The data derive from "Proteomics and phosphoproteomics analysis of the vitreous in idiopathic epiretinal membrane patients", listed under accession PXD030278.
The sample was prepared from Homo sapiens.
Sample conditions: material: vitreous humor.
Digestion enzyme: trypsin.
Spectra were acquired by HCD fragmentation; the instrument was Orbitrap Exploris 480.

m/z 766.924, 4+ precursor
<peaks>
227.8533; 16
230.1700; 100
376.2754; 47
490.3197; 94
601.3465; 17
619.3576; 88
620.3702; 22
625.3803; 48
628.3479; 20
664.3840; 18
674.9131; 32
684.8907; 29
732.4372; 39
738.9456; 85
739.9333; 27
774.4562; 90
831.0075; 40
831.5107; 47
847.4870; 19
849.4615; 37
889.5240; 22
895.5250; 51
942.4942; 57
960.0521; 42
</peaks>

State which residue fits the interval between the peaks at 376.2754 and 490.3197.
Between the peaks lies a gap of 114.0443, matching asparagine (N), for which the residue mass is 114.0429.

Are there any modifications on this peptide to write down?
Yes, the peptide carries a TMT 6/10/11-plex tag on the N-terminus, a TMT 6/10/11-plex tag on K7 and a TMT 6/10/11-plex tag on K21.

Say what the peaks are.
* 230.17 = cleaved tag
* 376.28 = y_1
* 490.32 = y_2
* 601.35 = y_3-18
* 619.36 = y_3
* 625.38 = b_7^2
* 664.38 = b_4
* 674.91 = b_8^2
* 732.44 = y_4
* 738.95 = b_9^2
* 774.46 = b_10^2
* 831.01 = b_11^2
* 831.51 = b_11^2 iso1
* 847.49 = y_5
* 895.53 = b_12^2
* 960.05 = b_13^2

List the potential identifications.
[TMT6plex]-LASYLDK[TMT6plex]VQALEEANNDLENK[TMT6plex]
How sure: 0.99

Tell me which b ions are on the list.
b4, b7, b8, b9, b10, b11, b12 and b13.

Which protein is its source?
Keratin, type I cytoskeletal 9 (KRT9, P35527), residues 164 to 184.

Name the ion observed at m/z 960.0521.
The annotation at m/z 960.0521 is b_13^2, which stands for the first 13 residues (LASYLDKVQALEE), charge 2+.

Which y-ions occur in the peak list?
y1, y2, y3, y4 and y5.